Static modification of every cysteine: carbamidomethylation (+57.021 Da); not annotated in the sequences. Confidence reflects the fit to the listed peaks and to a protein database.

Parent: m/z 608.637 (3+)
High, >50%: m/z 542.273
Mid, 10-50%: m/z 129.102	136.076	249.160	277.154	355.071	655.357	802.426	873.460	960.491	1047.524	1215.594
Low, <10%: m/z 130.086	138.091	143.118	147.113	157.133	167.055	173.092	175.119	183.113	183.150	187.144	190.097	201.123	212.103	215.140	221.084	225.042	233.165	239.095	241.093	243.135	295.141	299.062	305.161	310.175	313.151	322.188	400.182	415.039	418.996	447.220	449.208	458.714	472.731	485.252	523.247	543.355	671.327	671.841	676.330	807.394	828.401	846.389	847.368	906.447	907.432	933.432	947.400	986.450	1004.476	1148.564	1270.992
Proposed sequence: LYTSPNTSSAFLGYFR
Confidence in the match: very high
Cleavages seen: 11 of 15; Organism: Flavobacterium johnsoniae; Observed mass: 1822.889 Da; Residues whose order the peaks leave open: L1-Y2, T3-N6
Annotation: {"542.27": "y(4)", "655.36": "y(5)", "136.08": "immonium Y", "802.43": "y(6)", "249.16": "a(2)", "960.49": "y(8)", "873.46": "y(7)", "277.15": "b(2)", "1047.52": "y(9)", "485.25": "y(3)", "313.15": "internal PNT", "212.10": "internal PN", "175.12": "y(1)", "676.33": "b(6)", "305.16": "y(2)-NH3", "1148.56": "y(10)", "322.19": "y(2)", "1004.48": "b(10)-H2O", "400.18": "internal TSPN", "933.43": "b(9)-H2O", "447.22": "b(4)-H2O", "295.14": "internal PNT-H2O", "671.33": "y(12)-H2O++", "846.39": "b(8)-H2O"}

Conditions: Sampled organism(s): Flavobacterium johnsoniae. The sample: strain: CJ1827 (streptomycin-resistant derivative of ATCC 17061); material: cell lysate; medium: Casitone Yeast Extract (CYE); extract: anti-GFP co-immunoprecipitation after DSSO cross-linking. Enzymatic digestion was performed using trypsin. MS used: Q Exactive Plus. Note that fragments of known charge are reported as if singly charged.